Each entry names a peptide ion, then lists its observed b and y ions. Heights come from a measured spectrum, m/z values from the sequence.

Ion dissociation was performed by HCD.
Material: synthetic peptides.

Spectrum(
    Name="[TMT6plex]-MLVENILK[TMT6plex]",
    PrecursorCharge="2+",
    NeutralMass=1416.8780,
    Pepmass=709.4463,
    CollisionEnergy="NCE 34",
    msms=[
    (361.211,999,"b1"),
    (376.276,969,"y1"),
    (474.295,859,"b2"),
    (489.360,679,"y2"),
    (573.363,639,"b3"),
    (602.444,190,"y3"),
    (702.406,430,"b4"),
    (716.487,440,"y4"),
    (816.449,300,"b5"),
    (845.529,400,"y5"),
    (929.533,270,"b6"),
    (944.598,270,"y6"),
    (1042.617,160,"b7"),
    (1057.682,240,"y7")
]
)

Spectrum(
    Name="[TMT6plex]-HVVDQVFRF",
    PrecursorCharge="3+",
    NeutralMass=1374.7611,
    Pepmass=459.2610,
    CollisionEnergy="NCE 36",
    msms=[
    (166.086,20,"y1"),
    (184.118,80,"b1²⁺"),
    (233.652,40,"b2²⁺"),
    (283.187,10,"b3²⁺"),
    (322.187,110,"y2"),
    (340.700,70,"b4²⁺"),
    (367.229,999,"b1"),
    (404.729,10,"b5²⁺"),
    (466.298,509,"b2"),
    (469.256,190,"y3"),
    (565.366,60,"b3"),
    (568.324,170,"y4"),
    (680.393,170,"b4"),
    (696.383,200,"y5"),
    (808.451,30,"b5"),
    (811.410,280,"y6"),
    (910.478,50,"y7")
]
)

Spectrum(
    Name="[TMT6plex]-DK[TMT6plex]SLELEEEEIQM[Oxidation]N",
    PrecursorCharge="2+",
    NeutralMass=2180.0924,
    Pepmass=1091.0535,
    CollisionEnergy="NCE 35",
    msms=[
    (133.061,30,"y1"),
    (280.096,120,"y2"),
    (345.197,180,"b1"),
    (408.155,50,"y3"),
    (637.374,330,"b7²⁺"),
    (701.895,390,"b8²⁺"),
    (766.416,619,"b9²⁺"),
    (789.487,40,"b3"),
    (830.938,999,"b10²⁺"),
    (887.480,180,"b11²⁺"),
    (902.571,70,"b4"),
    (951.509,90,"b12²⁺"),
    (1025.027,10,"b13²⁺"),
    (1031.614,170,"b5"),
    (1144.698,80,"b6"),
    (1273.740,90,"b7"),
    (1402.783,70,"b8"),
    (1531.826,90,"b9"),
    (1660.868,110,"b10"),
    (1773.952,20,"b11")
]
)

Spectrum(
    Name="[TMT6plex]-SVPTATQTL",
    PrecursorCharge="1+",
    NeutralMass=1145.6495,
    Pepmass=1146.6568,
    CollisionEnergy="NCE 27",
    msms=[
    (317.202,150,"b1"),
    (361.208,10,"y3"),
    (416.271,999,"b2"),
    (462.256,10,"y4"),
    (513.323,30,"b3"),
    (533.293,10,"y5"),
    (614.371,190,"b4"),
    (685.408,390,"b5"),
    (731.393,719,"y7"),
    (786.456,330,"b6"),
    (830.462,120,"y8"),
    (914.514,370,"b7"),
    (1015.562,300,"b8")
]
)

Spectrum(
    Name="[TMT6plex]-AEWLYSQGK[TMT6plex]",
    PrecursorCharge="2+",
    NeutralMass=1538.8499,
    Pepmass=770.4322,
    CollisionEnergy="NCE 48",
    msms=[
    (301.207,420,"b1"),
    (376.276,130,"y1"),
    (430.250,999,"b2"),
    (433.297,200,"y2"),
    (561.356,60,"y3"),
    (616.329,390,"b3"),
    (648.388,120,"y4"),
    (729.413,180,"b4"),
    (811.451,70,"y5"),
    (892.477,40,"b5"),
    (924.535,20,"y6"),
    (979.509,10,"b6")
]
)

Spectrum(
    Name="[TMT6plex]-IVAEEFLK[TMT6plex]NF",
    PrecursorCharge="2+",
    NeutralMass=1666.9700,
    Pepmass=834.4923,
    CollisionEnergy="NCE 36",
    msms=[
    (166.086,10,"y1"),
    (343.254,999,"b1"),
    (442.323,619,"b2"),
    (513.360,340,"b3"),
    (637.387,420,"y3"),
    (642.402,370,"b4"),
    (694.931,450,"b8²⁺"),
    (750.471,260,"y4"),
    (751.953,290,"b9²⁺"),
    (771.445,559,"b5"),
    (897.540,280,"y5"),
    (918.513,470,"b6"),
    (1026.582,210,"y6"),
    (1031.597,300,"b7"),
    (1155.625,200,"y7"),
    (1226.662,370,"y8"),
    (1325.730,400,"y9")
]
)

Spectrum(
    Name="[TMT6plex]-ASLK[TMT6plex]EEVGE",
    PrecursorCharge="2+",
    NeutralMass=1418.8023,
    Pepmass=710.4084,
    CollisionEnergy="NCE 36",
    msms=[
    (148.060,30,"y1"),
    (205.082,40,"y2"),
    (301.207,260,"b1"),
    (304.150,10,"y3"),
    (388.239,130,"b2"),
    (429.794,130,"b4²⁺"),
    (494.316,270,"b5²⁺"),
    (501.323,90,"b3"),
    (558.837,999,"b6²⁺"),
    (608.371,380,"b7²⁺"),
    (636.882,180,"b8²⁺"),
    (919.493,50,"y6"),
    (1032.578,40,"y7"),
    (1116.667,30,"b6"),
    (1119.609,80,"y8")
]
)

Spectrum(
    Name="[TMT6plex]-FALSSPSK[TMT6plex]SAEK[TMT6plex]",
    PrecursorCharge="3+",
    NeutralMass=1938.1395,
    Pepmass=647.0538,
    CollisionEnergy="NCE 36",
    msms=[
    (376.276,709,"y1"),
    (377.239,629,"b1"),
    (448.276,629,"b2"),
    (505.318,310,"y2"),
    (510.826,140,"y5²⁺"),
    (561.360,509,"b3"),
    (576.355,130,"y3"),
    (602.869,659,"y7²⁺"),
    (638.887,230,"b8²⁺"),
    (646.385,999,"y8²⁺"),
    (648.392,320,"b4"),
    (663.387,410,"y4"),
    (682.403,180,"b9²⁺"),
    (689.901,549,"y9²⁺"),
    (717.922,100,"b10²⁺"),
    (735.424,360,"b5"),
    (746.443,410,"y10²⁺"),
    (781.961,679,"y11²⁺"),
    (782.443,639,"b11²⁺"),
    (1204.730,210,"y7"),
    (1378.794,170,"y9"),
    (1562.915,90,"y11")
]
)

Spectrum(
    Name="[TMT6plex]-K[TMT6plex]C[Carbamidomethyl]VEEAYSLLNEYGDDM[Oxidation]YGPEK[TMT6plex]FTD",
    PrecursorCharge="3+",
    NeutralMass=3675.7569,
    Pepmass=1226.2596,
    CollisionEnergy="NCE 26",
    msms=[
    (488.289,40,"b4²⁺"),
    (552.810,40,"b5²⁺"),
    (588.328,120,"b6²⁺"),
    (593.303,50,"y8²⁺"),
    (669.860,170,"b7²⁺"),
    (713.376,400,"b8²⁺"),
    (739.419,140,"y4"),
    (769.918,509,"b9²⁺"),
    (810.358,100,"y12²⁺"),
    (826.460,799,"b10²⁺"),
    (883.482,360,"b11²⁺"),
    (891.890,220,"y13²⁺"),
    (948.003,999,"b12²⁺"),
    (956.411,80,"y14²⁺"),
    (965.514,260,"y6"),
    (1013.433,80,"y15²⁺"),
    (1022.536,460,"y7"),
    (1029.535,609,"b13²⁺"),
    (1058.045,160,"b14²⁺"),
    (1069.975,50,"y16²⁺"),
    (1115.559,280,"b15²⁺"),
    (1173.072,230,"b16²⁺"),
    (1185.599,210,"y8"),
    (1246.590,180,"b17²⁺"),
    (1328.122,250,"b18²⁺"),
    (1332.634,90,"y9"),
    (1338.713,70,"b7"),
    (1356.632,190,"b19²⁺"),
    (1619.710,160,"y12"),
    (1651.913,70,"b10")
]
)

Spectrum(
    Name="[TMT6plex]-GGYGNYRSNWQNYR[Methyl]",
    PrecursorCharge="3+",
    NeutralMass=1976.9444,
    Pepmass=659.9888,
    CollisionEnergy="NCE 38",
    msms=[
    (189.135,999,"y1"),
    (287.192,120,"b1"),
    (344.213,240,"b2"),
    (352.198,140,"y2"),
    (466.241,130,"y3"),
    (499.256,140,"b7²⁺"),
    (507.276,390,"b3"),
    (564.298,519,"b4"),
    (594.299,350,"y4"),
    (599.794,300,"b9²⁺"),
    (650.813,120,"y9²⁺"),
    (678.341,999,"b5"),
    (692.833,270,"b10²⁺"),
    (736.345,90,"y11²⁺"),
    (756.863,380,"b11²⁺"),
    (780.379,180,"y5"),
    (813.884,490,"b12²⁺"),
    (841.404,330,"b6"),
    (846.387,80,"y13²⁺"),
    (894.422,180,"y6"),
    (895.416,380,"b13²⁺"),
    (981.454,470,"y7")
]
)

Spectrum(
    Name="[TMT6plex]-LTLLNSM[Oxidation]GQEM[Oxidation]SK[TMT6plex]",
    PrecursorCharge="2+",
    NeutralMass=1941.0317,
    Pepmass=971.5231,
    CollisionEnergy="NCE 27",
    msms=[
    (343.254,759,"b1"),
    (376.276,410,"y1"),
    (444.302,609,"b2"),
    (463.308,340,"y2"),
    (557.386,739,"b3"),
    (610.343,330,"y3"),
    (670.470,999,"b4"),
    (739.386,200,"y4"),
    (749.876,70,"y11²⁺"),
    (784.513,549,"b5"),
    (800.400,110,"y12²⁺"),
    (871.545,240,"b6"),
    (924.466,400,"y6"),
    (1018.580,210,"b7"),
    (1071.501,80,"y7"),
    (1158.533,200,"y8"),
    (1272.576,280,"y9"),
    (1332.703,90,"b10"),
    (1385.660,160,"y10"),
    (1599.792,100,"y12")
]
)